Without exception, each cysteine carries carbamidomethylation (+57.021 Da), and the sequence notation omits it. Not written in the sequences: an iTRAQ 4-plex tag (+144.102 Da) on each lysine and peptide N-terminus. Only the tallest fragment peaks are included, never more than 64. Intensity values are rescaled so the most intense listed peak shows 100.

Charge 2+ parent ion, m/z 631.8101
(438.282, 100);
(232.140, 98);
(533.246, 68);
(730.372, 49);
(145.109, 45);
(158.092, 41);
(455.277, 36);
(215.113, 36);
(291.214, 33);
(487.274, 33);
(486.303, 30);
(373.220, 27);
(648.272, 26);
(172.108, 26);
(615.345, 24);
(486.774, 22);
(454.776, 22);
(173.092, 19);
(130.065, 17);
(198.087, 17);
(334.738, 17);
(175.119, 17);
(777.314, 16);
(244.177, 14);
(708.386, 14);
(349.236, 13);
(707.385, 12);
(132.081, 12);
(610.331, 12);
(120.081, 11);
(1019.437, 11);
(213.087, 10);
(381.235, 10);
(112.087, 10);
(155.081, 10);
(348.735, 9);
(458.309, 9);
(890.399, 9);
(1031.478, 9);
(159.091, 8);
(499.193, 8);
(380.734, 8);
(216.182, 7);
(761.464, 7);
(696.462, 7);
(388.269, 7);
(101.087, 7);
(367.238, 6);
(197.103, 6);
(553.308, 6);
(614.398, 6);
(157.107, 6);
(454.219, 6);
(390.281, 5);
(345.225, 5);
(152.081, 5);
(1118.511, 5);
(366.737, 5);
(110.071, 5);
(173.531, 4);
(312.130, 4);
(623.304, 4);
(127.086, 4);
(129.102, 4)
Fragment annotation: 175.119 y1 +R; 232.140 y2 +G; 533.246 y4 +WN[Deamidated]; 648.272 y5 +D; 777.314 y6 +E; 890.399 y7 +L; 1019.437 y8 +E; 244.177 b1 +V; 373.220 b2 +E; 486.303 b3 +L; 615.345 b4 +E; 730.372 b5 +D; 1031.478 b7 +WN[Deamidated]; 157.107 y1-H2O; 158.092 y1-NH3; 215.113 y2-NH3; 216.182 a1; 345.225 a2; 458.309 a3; 112.087 immonium R-NH3; 159.091 immonium W; 145.109 whole tag
Best candidate: VELEDWN[Deamidated]GR
Probability: 0.99
Calculated mass: 1261.6061 Da; Precursor error: -0.3 ppm; Cleavages seen: 7 of 8; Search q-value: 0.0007; Source protein: Fibrinogen gamma chain (FGG, P02679); Location: 274-282; Organism: Homo sapiens; Measured neutral mass: 1261.606 Da; Order not shown by the fragments: W6-N7

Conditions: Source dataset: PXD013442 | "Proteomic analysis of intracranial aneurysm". Sample source (organism): Homo sapiens. The sample: material: brain vessel tissue; groups in itraq mix: control and three intracranial aneurysm subgroups (pooled). The digest was prepared with trypsin. The instrument was LTQ Orbitrap, and the fragmentation method was HCD.